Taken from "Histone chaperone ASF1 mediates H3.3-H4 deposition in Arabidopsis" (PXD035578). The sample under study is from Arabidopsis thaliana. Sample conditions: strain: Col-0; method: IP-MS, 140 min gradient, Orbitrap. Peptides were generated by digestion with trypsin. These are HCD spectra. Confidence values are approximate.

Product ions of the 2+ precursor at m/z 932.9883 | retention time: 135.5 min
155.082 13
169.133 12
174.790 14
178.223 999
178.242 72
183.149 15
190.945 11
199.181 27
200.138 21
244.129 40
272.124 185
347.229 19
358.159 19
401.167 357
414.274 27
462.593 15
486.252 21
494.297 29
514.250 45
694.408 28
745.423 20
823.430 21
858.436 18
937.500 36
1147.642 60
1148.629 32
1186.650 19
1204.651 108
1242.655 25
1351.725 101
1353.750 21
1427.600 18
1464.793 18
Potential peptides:
1. [+57.0215]-VDEIFGPINESLFSIK (75%)
2. something else (25%)
Observed mass: 1863.962 Da
Assigned peaks: internal GP (155.08) | a_2 (244.13) | b_2 (272.12) | y_3 (347.23) | internal DEI (358.16) | b_3 (401.17) | a_4 (486.25) | y_4 (494.30) | b_4 (514.25) | y_6 (694.41) | y_8 (937.50) | y_10 (1147.64) | y_11-H2O (1186.65) | y_11 (1204.65) | y_12 (1351.73)